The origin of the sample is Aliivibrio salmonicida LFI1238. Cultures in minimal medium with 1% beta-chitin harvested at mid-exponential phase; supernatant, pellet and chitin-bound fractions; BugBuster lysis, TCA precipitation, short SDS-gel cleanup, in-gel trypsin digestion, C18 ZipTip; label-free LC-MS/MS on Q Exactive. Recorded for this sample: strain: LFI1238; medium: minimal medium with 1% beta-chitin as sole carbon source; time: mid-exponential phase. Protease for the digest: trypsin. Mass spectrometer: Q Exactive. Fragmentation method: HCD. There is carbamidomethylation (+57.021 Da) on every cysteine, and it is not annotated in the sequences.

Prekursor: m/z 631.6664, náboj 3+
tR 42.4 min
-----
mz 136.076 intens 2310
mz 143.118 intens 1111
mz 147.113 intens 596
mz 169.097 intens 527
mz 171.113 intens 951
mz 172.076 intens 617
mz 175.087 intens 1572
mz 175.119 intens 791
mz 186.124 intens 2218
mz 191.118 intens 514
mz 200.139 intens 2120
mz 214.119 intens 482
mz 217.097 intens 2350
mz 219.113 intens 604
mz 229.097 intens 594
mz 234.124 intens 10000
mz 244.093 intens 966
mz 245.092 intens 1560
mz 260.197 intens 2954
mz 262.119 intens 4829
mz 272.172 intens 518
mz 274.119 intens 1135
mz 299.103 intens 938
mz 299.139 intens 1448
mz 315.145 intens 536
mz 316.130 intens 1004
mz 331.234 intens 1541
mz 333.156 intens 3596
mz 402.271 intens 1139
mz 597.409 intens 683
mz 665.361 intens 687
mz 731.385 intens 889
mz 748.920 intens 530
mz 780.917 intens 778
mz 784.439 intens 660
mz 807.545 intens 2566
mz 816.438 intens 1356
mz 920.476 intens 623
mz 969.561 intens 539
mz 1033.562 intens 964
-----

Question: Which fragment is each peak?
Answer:
260.197,y2
331.234,y3
402.271,y4
920.476,y8
1033.562,y9
731.385,y13²⁺
780.917,y14²⁺
816.438,y15²⁺
262.119,b2
333.156,b3
969.561,y9-CH4SO
665.361,y12-NH3²⁺
748.920,y14-CH4SO²⁺
784.439,y15-CH4SO²⁺
245.092,b2-NH3
315.145,b3-H2O
316.130,b3-NH3
234.124,a2
143.118,internal AV-CO
171.113,internal AV
186.124,internal GK
191.118,internal FA-CO
200.139,internal AK
219.113,internal FA
244.093,internal DQ

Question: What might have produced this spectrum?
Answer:
1) NFAVDQGKLEEM[Oxidation]IAAKL (99%)

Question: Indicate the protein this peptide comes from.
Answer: Transaldolase (tal, B6ERE2), residues 300 to 316.